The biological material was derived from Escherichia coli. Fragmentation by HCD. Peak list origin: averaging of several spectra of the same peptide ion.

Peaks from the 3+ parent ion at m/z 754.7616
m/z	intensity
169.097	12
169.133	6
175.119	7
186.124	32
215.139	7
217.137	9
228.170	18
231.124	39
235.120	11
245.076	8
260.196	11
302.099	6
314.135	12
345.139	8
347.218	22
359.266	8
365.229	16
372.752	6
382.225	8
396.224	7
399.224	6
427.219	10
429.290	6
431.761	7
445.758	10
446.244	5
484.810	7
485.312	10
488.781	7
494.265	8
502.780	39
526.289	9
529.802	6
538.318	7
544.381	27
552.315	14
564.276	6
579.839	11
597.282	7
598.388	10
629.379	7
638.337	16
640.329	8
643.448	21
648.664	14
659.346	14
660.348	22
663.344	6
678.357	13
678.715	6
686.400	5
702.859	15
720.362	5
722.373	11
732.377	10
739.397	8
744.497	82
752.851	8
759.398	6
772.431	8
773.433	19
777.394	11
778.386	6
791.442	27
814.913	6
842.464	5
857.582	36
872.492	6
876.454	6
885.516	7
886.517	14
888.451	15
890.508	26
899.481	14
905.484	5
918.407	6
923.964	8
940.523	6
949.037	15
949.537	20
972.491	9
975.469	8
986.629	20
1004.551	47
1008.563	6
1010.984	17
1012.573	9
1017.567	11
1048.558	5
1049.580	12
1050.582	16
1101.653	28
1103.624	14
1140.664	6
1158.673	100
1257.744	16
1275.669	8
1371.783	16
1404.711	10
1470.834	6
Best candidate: VKHPSEIVNVGDEITVK(cm)VLK
Assignment confidence: confident
Molecular formula: C101H172N26O32 | Theoretical neutral mass: 2261.2631 Da | Backbone bonds with an ion: 12 of 19 | Source protein: Small ribosomal subunit protein bS1 (rpsA, P0AG67) | Taxon: Escherichia coli | Order not shown by the fragments: V1-K2, P4-E6, G11-D12, T15-K17, L19-K20
Marked peaks:
| m/z | ion |
|---|---|
| 228.170 | b2 |
| 260.196 | y2 |
| 302.099 | GDE internal |
| 314.135 | PSE internal |
| 347.218 | b3-18 |
| 359.266 | y3 |
| 365.229 | b3 |
| 396.224 | b7^2 |
| 427.219 | PSEI internal |
| 445.758 | b8^2 |
| 494.265 | b9-17^2 |
| 502.780 | b9^2 |
| 526.289 | PSEIV internal |
| 552.315 | b10^2 |
| 638.337 | b12^2 |
| 640.329 | PSEIVN internal |
| 660.348 | b6-18 |
| 678.357 | b6 |
| 702.859 | b13^2 |
| 759.398 | b14^2 |
| 773.433 | b7-18 |
| 791.442 | b7 |
| 872.492 | b8-18 |
| 890.508 | b8 |
| 940.523 | y17-18^2 |
| 1004.551 | b9 |
| 1049.580 | b19-18^2 |
| 1103.624 | b10 |
| 1275.669 | b12 |
| 1404.711 | b13 |